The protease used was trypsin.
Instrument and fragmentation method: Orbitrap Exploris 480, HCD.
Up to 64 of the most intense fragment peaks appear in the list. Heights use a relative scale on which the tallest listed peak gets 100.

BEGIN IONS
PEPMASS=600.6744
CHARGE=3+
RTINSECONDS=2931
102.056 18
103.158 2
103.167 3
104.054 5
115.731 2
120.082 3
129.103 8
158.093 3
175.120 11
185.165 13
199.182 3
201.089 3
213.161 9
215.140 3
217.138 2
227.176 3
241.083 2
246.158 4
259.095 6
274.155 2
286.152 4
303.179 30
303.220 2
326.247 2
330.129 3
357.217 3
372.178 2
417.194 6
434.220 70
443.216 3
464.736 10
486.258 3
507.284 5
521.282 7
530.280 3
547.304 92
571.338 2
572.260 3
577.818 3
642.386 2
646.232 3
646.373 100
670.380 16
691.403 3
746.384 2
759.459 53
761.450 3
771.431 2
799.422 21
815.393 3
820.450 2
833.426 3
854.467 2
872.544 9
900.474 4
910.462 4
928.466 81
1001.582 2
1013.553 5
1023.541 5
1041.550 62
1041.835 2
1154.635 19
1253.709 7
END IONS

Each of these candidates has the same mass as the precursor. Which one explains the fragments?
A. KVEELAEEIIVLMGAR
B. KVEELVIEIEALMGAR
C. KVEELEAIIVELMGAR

Select A (KVEELAEEIIVLMGAR). Compare the matched b and y ions: 21 for A, 9 for B and 11 for C.

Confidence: 99%
Identified fragments:
102.06: imm. E
104.05: imm. M
158.09: y(1)-NH3+
175.12: y(1)+
185.17: internal-IV-CO
199.18: internal-II-CO
201.09: internal-AE
213.16: internal-IV
227.18: internal-II
241.08: internal-EE-H2O
246.16: y(2)+
259.10: internal-EE
274.16: y(5)++
286.15: y(3)-NH3+
303.18: y(3)+
326.25: internal-IIV
330.13: internal-AEE
357.22: b(3)+
372.18: internal-EEL
417.19: y(4)-NH3+
434.22: y(4)+
443.22: internal-EELA
464.74: b(8)++
486.26: b(4)+
521.28: b(9)++
530.28: y(5)-NH3+
547.30: y(5)+
577.82: b(10)++
642.39: a(6)+
646.37: y(6)+
670.38: b(6)+
759.46: y(7)+
771.43: a(7)+
799.42: b(7)+
872.54: y(8)+
900.47: a(8)+
910.46: b(8)-H2O+
928.47: b(8)+
1001.58: y(9)+
1013.55: a(9)+
1023.54: b(9)-H2O+
1041.55: b(9)+
1154.64: b(10)+
1253.71: b(11)+